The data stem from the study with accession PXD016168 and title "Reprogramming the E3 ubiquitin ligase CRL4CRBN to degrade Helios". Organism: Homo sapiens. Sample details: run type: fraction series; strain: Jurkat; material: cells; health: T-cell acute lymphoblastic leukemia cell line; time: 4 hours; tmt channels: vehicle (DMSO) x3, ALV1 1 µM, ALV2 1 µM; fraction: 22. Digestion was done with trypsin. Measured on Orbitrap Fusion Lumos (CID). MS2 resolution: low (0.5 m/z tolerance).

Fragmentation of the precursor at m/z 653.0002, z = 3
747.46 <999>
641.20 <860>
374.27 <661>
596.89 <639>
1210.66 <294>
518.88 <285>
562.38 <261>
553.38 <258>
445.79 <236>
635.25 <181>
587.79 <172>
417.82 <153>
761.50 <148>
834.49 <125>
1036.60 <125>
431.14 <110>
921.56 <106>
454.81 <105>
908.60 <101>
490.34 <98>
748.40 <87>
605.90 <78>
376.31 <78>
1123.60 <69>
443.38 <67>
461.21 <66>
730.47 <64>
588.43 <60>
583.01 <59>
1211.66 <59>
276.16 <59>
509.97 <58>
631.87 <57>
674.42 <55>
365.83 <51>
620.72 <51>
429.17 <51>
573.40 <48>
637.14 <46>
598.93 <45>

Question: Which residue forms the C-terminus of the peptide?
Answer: Residue: lysine (K).

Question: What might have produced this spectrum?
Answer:
1. (tmt)-SQQTSFQSSPC(cam)NK(tmt), confident

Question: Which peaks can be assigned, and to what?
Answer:
  374.27 y4²⁺
  376.31 y1
  417.82 y5²⁺
  445.79 b6-H2O²⁺
  454.81 b6²⁺
  461.21 y6²⁺
  490.34 y2
  509.97 b7-H2O²⁺
  518.88 b7²⁺
  553.38 b8-H2O²⁺
  562.38 b8²⁺
  573.40 b3
  596.89 b9-H2O²⁺
  598.93 y8²⁺
  605.90 b9²⁺
  674.42 b4
  730.47 y4-NH3
  747.46 y4
  748.40 y4+i
  761.50 b5
  834.49 y5
  908.60 b6
  921.56 y6
  1036.60 b7
  1123.60 b8
  1210.66 b9
  1211.66 b9+i